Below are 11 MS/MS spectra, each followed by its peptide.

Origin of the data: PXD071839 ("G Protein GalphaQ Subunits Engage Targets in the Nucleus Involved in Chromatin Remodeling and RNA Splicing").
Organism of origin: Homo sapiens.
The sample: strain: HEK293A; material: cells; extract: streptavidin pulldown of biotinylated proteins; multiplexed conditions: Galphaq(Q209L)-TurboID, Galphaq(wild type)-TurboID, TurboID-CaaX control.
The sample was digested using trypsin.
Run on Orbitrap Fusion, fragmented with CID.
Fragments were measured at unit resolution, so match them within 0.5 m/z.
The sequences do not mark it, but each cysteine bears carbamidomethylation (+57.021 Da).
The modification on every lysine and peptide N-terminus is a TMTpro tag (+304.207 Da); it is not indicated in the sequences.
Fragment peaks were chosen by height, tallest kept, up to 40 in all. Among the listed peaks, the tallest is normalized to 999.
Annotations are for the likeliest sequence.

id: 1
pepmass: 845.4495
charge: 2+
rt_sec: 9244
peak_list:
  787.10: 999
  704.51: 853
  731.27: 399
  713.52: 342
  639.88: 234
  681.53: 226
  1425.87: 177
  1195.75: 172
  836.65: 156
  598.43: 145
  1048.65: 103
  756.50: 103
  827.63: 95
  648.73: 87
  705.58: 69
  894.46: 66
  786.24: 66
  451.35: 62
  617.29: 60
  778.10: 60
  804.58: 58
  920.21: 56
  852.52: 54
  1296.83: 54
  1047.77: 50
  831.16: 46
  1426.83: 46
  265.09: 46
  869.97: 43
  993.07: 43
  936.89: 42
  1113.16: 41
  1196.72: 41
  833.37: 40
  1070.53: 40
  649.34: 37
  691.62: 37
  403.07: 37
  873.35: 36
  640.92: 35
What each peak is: b4 = 705.58, b5 = 804.58, precursor-H2O(2+) = 836.65, b7 = 1048.65, b8 = 1195.75, b8 M+1 = 1196.72, b9 = 1296.83, b10 = 1425.87, b10 M+1 = 1426.83
Peptide call: LISSVEDFTEFV
Match confidence: strong
Not ruled out: none in contention
Mods: only the fixed ones | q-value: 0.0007

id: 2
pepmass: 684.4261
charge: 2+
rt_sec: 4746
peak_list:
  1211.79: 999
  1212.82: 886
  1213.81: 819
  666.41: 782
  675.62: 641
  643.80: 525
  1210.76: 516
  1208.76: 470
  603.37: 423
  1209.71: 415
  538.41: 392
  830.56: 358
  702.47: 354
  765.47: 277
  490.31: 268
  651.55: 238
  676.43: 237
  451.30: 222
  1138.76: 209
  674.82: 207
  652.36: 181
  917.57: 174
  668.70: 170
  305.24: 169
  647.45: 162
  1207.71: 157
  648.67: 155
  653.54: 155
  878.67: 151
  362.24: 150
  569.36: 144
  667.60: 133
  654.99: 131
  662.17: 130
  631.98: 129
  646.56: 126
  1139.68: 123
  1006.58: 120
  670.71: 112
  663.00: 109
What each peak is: b1 = 362.24, y1 = 451.30, b2 = 490.31, y2 = 538.41, b3 = 603.37, y3 = 666.41, y3 M+1 = 667.60, precursor-H2O(2+) = 675.62, b4 = 702.47, y4 = 765.47, b5 = 830.56, y5 = 878.67, b6 = 917.57, y6 = 1006.58
Peptide call: GQIVQSK
Match confidence: very strong
Not ruled out: none in contention
Mods: only the fixed ones | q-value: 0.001

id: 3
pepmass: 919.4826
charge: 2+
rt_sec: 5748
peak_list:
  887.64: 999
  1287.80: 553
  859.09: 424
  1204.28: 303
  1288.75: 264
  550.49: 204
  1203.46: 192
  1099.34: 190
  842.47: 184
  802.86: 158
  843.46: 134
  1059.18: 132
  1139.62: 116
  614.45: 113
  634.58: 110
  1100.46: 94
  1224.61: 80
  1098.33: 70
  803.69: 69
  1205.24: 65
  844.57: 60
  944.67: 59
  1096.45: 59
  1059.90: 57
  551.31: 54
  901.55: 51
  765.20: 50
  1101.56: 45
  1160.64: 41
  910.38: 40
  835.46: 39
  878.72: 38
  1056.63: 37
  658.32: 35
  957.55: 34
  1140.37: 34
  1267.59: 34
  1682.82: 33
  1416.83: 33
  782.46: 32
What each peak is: y2 = 614.45, b4-NH3 = 765.20, b4 = 782.46, precursor-H2O(2+) = 910.38, y5 = 957.55, y6 = 1056.63, b8 = 1224.61
Peptide call: SM[Oxidation]QDVVEDYK
Match confidence: strong
Not ruled out: none in contention
Mods: oxidation on M2 | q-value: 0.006

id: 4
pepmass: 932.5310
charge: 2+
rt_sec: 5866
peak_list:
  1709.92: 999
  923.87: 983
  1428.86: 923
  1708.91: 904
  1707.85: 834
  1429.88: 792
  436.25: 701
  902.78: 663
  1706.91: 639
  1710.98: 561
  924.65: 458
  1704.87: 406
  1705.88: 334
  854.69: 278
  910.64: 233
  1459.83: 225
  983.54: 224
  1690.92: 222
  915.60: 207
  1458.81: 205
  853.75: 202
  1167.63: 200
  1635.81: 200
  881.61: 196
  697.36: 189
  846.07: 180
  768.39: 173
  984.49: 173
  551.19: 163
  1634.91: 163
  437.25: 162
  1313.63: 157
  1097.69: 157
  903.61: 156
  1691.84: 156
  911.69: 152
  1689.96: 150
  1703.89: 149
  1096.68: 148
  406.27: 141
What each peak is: b1 = 406.27, y3 = 436.25, y3 M+1 = 437.25, y4 = 551.19, b3 = 697.36, b4 = 768.39, b5 = 881.61, precursor-H2O(2+) = 923.87, y5 = 983.54, y5 M+1 = 984.49, y6 = 1096.68, y7 = 1167.63, b7 = 1428.86, b7 M+1 = 1429.88, y9 = 1458.81, y9 M+1 = 1459.83, b9 = 1689.96
Peptide call: TYQAIKDFNR
Match confidence: very strong
Not ruled out: none in contention
Mods: only the fixed ones | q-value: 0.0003

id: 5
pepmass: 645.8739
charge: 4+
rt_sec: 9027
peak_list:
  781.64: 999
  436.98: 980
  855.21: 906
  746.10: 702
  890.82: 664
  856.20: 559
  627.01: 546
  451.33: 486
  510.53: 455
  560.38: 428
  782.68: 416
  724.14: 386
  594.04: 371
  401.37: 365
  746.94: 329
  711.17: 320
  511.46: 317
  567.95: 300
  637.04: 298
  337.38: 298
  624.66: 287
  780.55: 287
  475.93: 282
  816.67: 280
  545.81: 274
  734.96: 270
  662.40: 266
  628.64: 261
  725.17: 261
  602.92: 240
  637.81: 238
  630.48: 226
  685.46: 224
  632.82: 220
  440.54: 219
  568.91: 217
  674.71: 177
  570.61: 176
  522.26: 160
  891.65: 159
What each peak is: y5(2+) = 440.54, y1 = 451.33, y6(2+) = 475.93, y2 = 522.26, b3 = 560.38, y8(2+) = 567.95, y13(3+) = 570.61, y9(2+) = 624.66, y15(3+) = 637.04, y16(3+) = 674.71, y3 = 685.46, b11(2+) = 724.14, y11(2+) = 746.10, b12(2+) = 780.55, y12(2+) = 781.64, y13(2+) = 855.21, y14(2+) = 890.82
Peptide call: IAALQAFADQLIAAGHYAK
Match confidence: very strong
Not ruled out: none in contention
Mods: only the fixed ones | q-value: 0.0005

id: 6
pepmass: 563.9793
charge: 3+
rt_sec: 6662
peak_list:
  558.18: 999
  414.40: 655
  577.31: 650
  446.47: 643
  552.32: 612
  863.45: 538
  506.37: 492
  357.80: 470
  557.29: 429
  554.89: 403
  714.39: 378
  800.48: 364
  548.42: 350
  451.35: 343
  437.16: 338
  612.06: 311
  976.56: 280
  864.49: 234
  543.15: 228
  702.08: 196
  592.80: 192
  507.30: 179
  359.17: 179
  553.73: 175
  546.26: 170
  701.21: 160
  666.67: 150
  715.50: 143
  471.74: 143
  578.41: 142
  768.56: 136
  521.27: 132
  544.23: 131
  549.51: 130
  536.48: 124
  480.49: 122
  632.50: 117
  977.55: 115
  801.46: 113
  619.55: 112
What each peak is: y6(2+) = 357.80, y3 = 359.17, y7(2+) = 414.40, y8(2+) = 471.74, y4 or b2 = 506.37, y9(2+) = 536.48, b7-H2O(2+) = 548.42, b7(2+) = 557.29, precursor-H2O(3+) = 558.18, y5 = 577.31, y5 M+1 = 578.41, y10(2+) or b8(2+) = 592.80, b9(2+) = 666.67, b10(2+) = 702.08, y6 = 714.39, y6 M+1 = 715.50, b5 = 863.45, b5 M+1 = 864.49, b6 = 976.56, b6 M+1 = 977.55
Peptide call: NSIEDIHAFAIR
Match confidence: very strong
Not ruled out: none in contention
Mods: only the fixed ones | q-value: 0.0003

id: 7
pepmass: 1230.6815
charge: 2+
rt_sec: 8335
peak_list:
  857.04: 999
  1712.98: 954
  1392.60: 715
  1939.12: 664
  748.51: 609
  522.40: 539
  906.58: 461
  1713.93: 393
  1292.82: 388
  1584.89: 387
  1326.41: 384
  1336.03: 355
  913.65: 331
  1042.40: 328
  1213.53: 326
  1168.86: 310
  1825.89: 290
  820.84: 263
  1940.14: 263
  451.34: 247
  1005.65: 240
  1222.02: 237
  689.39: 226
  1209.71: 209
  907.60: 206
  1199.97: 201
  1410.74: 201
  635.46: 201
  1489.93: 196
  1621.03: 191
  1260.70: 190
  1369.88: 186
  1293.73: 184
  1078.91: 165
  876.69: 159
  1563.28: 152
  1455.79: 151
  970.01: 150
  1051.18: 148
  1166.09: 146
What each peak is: y1 = 451.34, y2 = 522.40, y3 = 635.46, b4 or y4 = 748.51, y11(2+) or b11(2+) = 857.04, y5 = 876.69, b12(2+) = 913.65, b13(2+) = 970.01, y6 = 1005.65, y7 = 1168.86, precursor-H2O(2+) = 1222.02, b8 = 1292.82, b8 M+1 = 1293.73, b9 = 1455.79, b10 = 1584.89, y11 = 1712.98, y11 M+1 = 1713.93, b12 = 1825.89, b13 = 1939.12, b13 M+1 = 1940.14
Peptide call: TLNDMRQEYEQLIAK
Match confidence: very strong
Not ruled out: none in contention
Mods: only the fixed ones | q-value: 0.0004

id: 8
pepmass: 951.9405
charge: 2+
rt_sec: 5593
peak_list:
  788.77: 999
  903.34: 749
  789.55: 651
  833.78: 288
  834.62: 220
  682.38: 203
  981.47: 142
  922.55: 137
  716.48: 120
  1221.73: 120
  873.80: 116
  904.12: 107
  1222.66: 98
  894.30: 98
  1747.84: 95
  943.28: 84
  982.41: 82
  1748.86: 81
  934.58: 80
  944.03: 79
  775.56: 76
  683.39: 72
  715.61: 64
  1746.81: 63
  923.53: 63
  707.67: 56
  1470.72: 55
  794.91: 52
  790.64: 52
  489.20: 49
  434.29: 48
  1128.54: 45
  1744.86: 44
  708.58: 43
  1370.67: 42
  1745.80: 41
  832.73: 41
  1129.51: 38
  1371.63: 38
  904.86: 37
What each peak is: b1 = 434.29, y5 = 682.38, y5 M+1 = 683.39, b4 = 775.56, b5 = 922.55, b5 M+1 = 923.53, precursor-H2O(2+) = 943.28, y8 = 981.47, y8 M+1 = 982.41, y9 = 1128.54, y9 M+1 = 1129.51, b8 = 1221.73, b8 M+1 = 1222.66, y11 = 1370.67, y11 M+1 = 1371.63
Peptide call: EVNQFPSDSECMR
Match confidence: strong
Not ruled out: none in contention
Mods: only the fixed ones | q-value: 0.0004

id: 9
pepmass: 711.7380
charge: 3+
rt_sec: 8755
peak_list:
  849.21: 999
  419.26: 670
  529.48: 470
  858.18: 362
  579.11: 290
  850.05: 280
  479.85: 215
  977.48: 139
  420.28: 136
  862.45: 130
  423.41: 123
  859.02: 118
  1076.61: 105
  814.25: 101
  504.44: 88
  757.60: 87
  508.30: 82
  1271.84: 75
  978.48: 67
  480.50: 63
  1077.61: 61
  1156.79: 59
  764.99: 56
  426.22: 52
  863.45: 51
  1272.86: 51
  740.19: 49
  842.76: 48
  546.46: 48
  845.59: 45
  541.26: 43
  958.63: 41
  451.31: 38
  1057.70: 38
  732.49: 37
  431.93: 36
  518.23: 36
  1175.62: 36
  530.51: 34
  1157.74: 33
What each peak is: y3 = 419.26, y3 M+1 = 420.28, b6(2+) = 423.41, y7(2+) = 431.93, b7(2+) = 479.85, y4 = 518.23, b8(2+) = 529.48, b9(2+) = 579.11, b5 = 732.49, b12(2+) = 764.99, b6 = 845.59, b14-H2O(2+) = 849.21, b14(2+) = 858.18, y7 = 862.45, y7 M+1 = 863.45, b7 = 958.63, y8 = 977.48, y8 M+1 = 978.48, b8 = 1057.70, y9 = 1076.61, y9 M+1 = 1077.61, b9 = 1156.79, b9 M+1 = 1157.74, y10 = 1175.62, b10 = 1271.84, b10 M+1 = 1272.86
Peptide call: SAGVLLLVVDPCSVPFR
Match confidence: very strong
Not ruled out: none in contention
Mods: only the fixed ones | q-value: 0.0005

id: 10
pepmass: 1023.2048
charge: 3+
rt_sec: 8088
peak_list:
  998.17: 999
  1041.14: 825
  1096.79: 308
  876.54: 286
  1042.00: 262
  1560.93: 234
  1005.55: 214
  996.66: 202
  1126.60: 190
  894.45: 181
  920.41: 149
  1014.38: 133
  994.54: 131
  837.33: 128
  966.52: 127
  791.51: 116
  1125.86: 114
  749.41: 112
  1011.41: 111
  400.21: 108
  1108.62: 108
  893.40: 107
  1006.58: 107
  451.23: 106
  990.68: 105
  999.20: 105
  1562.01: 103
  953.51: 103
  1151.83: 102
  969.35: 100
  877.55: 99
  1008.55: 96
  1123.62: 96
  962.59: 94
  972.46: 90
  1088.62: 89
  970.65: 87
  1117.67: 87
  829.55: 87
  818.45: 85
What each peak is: y1 = 451.23, y5-H2O = 829.55, b12(2+) = 837.33, b5 = 876.54, b5 M+1 = 877.55, y15(2+) = 990.68, y6 = 994.54, b7 = 1088.62, y17(2+) = 1096.79, y7 = 1123.62
Peptide call: TEILDPDTLENQATVEFHSGDK
Match confidence: strong
Not ruled out: none in contention
Mods: only the fixed ones | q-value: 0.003

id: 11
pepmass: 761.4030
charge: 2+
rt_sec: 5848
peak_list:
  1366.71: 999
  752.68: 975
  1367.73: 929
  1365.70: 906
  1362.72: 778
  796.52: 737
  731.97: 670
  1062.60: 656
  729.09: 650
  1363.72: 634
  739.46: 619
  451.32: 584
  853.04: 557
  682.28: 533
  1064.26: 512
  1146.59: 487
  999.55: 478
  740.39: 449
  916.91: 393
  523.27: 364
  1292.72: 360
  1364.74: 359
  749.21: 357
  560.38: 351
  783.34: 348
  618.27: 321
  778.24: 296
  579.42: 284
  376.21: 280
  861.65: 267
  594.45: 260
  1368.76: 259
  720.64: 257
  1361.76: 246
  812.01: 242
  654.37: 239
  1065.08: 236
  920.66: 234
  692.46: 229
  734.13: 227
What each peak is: b1 = 376.21, y1 = 451.32, b2 = 523.27, y2 = 579.42, b3 = 654.37, y3 = 739.46, precursor-H2O(2+) = 752.68, b4 = 783.34, y5 = 999.55, y6 = 1146.59
Peptide call: AFMECQK
Match confidence: very strong
Not ruled out: none in contention
Mods: only the fixed ones | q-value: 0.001